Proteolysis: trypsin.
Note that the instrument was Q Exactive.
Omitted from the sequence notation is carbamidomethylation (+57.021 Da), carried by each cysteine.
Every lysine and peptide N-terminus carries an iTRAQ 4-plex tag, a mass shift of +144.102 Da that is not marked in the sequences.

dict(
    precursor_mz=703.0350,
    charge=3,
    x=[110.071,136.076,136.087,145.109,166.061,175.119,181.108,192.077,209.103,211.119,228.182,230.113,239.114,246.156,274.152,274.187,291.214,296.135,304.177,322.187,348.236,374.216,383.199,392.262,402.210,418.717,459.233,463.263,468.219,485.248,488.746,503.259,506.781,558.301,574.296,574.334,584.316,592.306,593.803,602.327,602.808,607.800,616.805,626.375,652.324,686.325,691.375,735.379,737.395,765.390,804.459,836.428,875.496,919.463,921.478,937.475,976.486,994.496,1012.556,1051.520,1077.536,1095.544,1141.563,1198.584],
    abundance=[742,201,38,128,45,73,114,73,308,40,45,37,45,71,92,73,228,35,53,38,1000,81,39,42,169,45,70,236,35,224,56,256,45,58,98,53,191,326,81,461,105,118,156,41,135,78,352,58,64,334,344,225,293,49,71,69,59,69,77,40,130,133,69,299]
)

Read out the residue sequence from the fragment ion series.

Precursor m/z 703.0350 at 3+ works out to 2106.083 Da neutral mass.

Start at 19.018 (water plus a proton) and follow the y series from the C-terminus:
y1 291.214: +272.196 = K(+144.10)
y2 348.236: +57.022 = G
y3 463.263: +115.027 = D
y4 592.306: +129.043 = E
y5 691.375: +99.069 = V
y6 804.459: +113.084 = L/I
y7 875.496: +71.037 = A
y8 1012.556: +137.060 = H
Step from the final y ion to the whole peptide (MH+): 1094.53 = a stretch that the mass alone does not identify

b ladder, read from the N-terminal end, beginning with a proton (1.007):
b1 274.152: +273.145 = E with the terminal +144.10
b(n) 402.210: +128.058 = maybe Q, or A + G; order not shown
b(n) 503.259: +101.049 = T
b(n) 602.327: +99.068 = V
b(n) 765.390: +163.063 = Y
b(n) 836.428: +71.038 = A
b(n) 937.475: +101.047 = T
b(n) 994.496: +57.021 = G
b(n) 1095.544: +101.048 = T

From these steps alone: E<128.058>TVYATGTHALVEDGK. Mass does not tell L from I, so L stands for either.

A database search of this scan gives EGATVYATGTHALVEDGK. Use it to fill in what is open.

The gap of 128.058 is GA, calculated 128.059.
Its calculated mass is 2106.084 Da, and the precursor gives 2106.083.

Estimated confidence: very high
Ion assignments: 348.236 = y2, 110.071 = imm. H, 602.327 = b5, 691.375 = y5, 804.459 = y6, 765.390 = b6, 592.306 = y4, 209.103 = HA internal, 875.496 = y7, 503.259 = b4, 463.263 = y3, 291.214 = y1, 836.428 = b7, 485.248 = b4-H2O, 136.076 = imm. Y, 584.316 = b5-H2O, 402.210 = b3, 616.805 = b11++, 652.324 = b12++, 1095.544 = b10, 1077.536 = b10-H2O, 145.109 = intact tag, 607.800 = b11-H2O++, 181.108 = HA-CO internal, 574.296 = y4-H2O, 274.152 = b1, 374.216 = a3, 1012.556 = y8, 274.187 = y1-NH3, 246.156 = a1, 994.496 = b9, 937.475 = b8, 737.395 = a6, 976.486 = b9-H2O, 574.334 = a5, 919.463 = b8-H2O, 239.114 = TH internal, 506.781 = y8++, 211.119 = TH-CO internal, 322.187 = HAL internal, 230.113 = GAT internal, 296.135 = GTH internal